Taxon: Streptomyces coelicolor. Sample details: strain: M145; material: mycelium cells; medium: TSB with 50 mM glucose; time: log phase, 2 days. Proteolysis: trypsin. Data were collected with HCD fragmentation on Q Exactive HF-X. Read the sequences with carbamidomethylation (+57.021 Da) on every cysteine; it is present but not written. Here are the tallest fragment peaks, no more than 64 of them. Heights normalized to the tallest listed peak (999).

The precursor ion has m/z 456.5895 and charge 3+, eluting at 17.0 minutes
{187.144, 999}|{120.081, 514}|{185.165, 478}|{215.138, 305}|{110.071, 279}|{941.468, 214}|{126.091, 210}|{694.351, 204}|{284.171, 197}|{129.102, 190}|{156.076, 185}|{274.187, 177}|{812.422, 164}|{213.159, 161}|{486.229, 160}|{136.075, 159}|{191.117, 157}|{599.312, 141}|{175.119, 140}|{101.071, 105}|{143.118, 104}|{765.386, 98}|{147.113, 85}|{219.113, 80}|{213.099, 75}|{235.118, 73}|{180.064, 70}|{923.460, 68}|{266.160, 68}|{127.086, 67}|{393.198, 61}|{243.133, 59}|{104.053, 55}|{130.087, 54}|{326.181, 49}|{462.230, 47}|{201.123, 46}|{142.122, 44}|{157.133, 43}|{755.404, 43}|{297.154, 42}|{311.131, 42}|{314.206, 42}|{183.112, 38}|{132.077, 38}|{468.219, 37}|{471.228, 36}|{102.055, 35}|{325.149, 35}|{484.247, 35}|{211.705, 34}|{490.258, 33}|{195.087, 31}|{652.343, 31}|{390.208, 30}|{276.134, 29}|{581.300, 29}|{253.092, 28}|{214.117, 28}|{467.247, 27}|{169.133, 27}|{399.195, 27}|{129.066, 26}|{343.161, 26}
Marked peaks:
y1: 147.113
y2: 284.171
y3: 399.195
y4: 486.229
y5: 599.312
y7: 755.404
y8: 812.422
y9: 941.468
b2: 215.138
b3: 314.206
y1-H2O: 129.102
y1-NH3: 130.087
y2-H2O: 266.160
y4-H2O: 468.219
y5-H2O: 581.300
y9-H2O: 923.460
y9-H2O^2: 462.230
a2: 187.144
int IS-H2O: 183.112
int IV-CO: 185.165
int IS: 201.123
int IV: 213.159
int GGV: 214.117
int IE: 243.133
int DH: 253.092
int EGGV: 343.161
imm. E: 102.055
imm. H: 110.071
Rank 1: TIVIEGGVISDHK - 99%
Precursor mass error: +0.8 ppm
Explained intensity: 56%
Bond coverage: 10 of 12
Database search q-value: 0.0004
From protein: Pyruvate kinase (pyk2, Q9L299)
Position in protein: 142-154
Protein's organism: Streptomyces coelicolor
Order not fixed by the main ion series: T1-I2, G7-V8